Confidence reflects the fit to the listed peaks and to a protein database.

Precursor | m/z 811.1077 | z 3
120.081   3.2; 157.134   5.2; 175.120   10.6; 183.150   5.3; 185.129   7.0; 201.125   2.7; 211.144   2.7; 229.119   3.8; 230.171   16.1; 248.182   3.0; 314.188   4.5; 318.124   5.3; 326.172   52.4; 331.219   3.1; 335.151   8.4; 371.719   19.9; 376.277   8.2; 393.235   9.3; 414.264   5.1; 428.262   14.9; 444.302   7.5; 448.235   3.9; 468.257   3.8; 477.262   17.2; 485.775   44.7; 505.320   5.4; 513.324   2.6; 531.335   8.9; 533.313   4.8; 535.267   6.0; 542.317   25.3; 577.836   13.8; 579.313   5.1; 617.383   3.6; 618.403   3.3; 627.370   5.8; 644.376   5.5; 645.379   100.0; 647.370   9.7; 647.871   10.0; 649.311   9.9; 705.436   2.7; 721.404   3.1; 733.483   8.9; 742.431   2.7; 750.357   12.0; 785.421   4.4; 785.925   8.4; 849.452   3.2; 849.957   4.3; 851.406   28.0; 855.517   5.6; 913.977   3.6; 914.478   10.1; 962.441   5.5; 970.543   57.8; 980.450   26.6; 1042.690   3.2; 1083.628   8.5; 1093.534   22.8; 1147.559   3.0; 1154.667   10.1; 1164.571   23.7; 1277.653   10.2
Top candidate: [TMT6plex]-TLSNPLDLALALETTNSLC[Carbamidomethyl]R [firm]
Modifications: a TMT 6/10/11-plex tag on the N-terminus and carbamidomethylation on C19
Formula: C101[13C]4H180N27[15N]O35S
Calculated monoisotopic mass: 2430.2991 Da
Precursor mass error: +0.9 ppm
Explained intensity: 64%
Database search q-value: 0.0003
Protein: SURP and G-patch domain-containing protein 2 (SUGP2, Q8IX01)
Position in protein: 458-477
Organism: Homo sapiens
Ions assigned: 157.13: int LA-CO, 175.12: y(1), 183.15: int PL-CO, 185.13: int LA, 201.13: int LS, 211.14: int PL, 229.12: int LD, 230.17: intact tag, 318.12: y(2)-NH3, 326.17: int PLD, 331.22: b(1), 335.15: y(2), 444.30: b(2), 448.24: y(3), 513.32: b(3)-H2O, 531.34: b(3), 535.27: y(4), 617.38: a(4), 627.37: b(4)-H2O, 645.38: b(4), 649.31: y(5), 742.43: b(5), 750.36: y(6), 851.41: y(7), 855.52: b(6), 962.44: y(8)-H2O, 970.54: b(7), 980.45: y(8), 1083.63: b(8), 1093.53: y(9), 1154.67: b(9), 1164.57: y(10), 1277.65: y(11)

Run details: Taxon: Homo sapiens. Proteolytic enzyme: trypsin. MS2 spectra: HCD, acquired on Q Exactive.